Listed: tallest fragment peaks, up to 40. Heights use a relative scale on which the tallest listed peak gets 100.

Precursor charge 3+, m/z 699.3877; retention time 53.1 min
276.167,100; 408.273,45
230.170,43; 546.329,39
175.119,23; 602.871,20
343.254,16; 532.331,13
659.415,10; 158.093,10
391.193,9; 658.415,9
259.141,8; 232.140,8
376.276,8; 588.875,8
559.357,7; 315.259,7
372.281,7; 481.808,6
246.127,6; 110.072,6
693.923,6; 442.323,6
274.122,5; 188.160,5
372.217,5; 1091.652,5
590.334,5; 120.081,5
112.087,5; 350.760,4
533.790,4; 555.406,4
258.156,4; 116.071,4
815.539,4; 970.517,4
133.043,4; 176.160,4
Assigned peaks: 175.119 (y1+ +R) | 276.167 (y2+ +T) | 391.193 (y3+ +D) | 343.254 (b1+ +[+229.1629]-L) | 350.760 (b2++ +K[+229.1629]) | 815.539 (b3+ +D) | 408.273 (b3++) | 481.808 (b4++ +F) | 1091.652 (b5+ +E) | 546.329 (b5++) | 602.871 (b6++ +L) | 659.415 (b7++ +L) | 158.093 (y1-NH3+) | 258.156 (y2-H2O+) | 259.141 (y2-NH3+) | 315.259 (a1+) | 246.127 (internal-LC[+57.0215]-CO) | 274.122 (internal-LC[+57.0215]) | 112.087 (imm. R-NH3) | 120.081 (imm. F) | 133.043 (imm. C(cam)) | 230.170 (whole tag)
Proposed peptide: [+229.1629]-LK[+229.1629]DFELLC[+57.0215]LDDTR
Reliability: 99%
Other possibilities: -
Mods: a TMT 6/10/11-plex tag on the N-terminus, a TMT 6/10/11-plex tag on K2 and carbamidomethylation on C8; Theoretical neutral mass: 2095.1389 Da; Error: +1.1 ppm; Share of listed intensity explained: 77%; Bonds covered: 10 of 12; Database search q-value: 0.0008; Species: Mus musculus; Precursor neutral mass: 2095.141 Da

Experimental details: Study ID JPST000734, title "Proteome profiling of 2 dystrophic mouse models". Source species: Mus musculus. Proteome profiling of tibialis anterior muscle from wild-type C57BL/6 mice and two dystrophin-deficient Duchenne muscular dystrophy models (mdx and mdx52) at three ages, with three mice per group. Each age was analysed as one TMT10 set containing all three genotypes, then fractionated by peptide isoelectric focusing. The protease here was trypsin. Spectra from Q Exactive, fragmentation method HCD.